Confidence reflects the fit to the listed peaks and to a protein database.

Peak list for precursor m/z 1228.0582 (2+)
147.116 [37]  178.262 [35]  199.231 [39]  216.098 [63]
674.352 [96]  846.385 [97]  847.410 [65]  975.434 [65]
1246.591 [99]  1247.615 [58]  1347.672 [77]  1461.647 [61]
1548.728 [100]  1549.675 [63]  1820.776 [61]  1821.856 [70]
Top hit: SQANSFSNASNTGTLEGDSANLNR - 90%
Mods: none; Calculated mass: 2454.1007 Da; Precursor mass error: +0.5 ppm; Share of listed intensity explained: 46%; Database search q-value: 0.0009; Neutral mass: 2454.102 Da; Residues the ladder does not order: S1-Q2, A3-A9, S10-N11, G13-L15, E16-D18, S19-R24
Ions assigned:
216.098: b(2)
674.352: y(6)
975.434: y(9)
1246.591: y(12)
1347.672: y(13)
1548.728: y(15)

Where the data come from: Sample details: organism: Saccharomyces cerevisiae. Cleaved with trypsin. The technique used to fragment the peptides was HCD.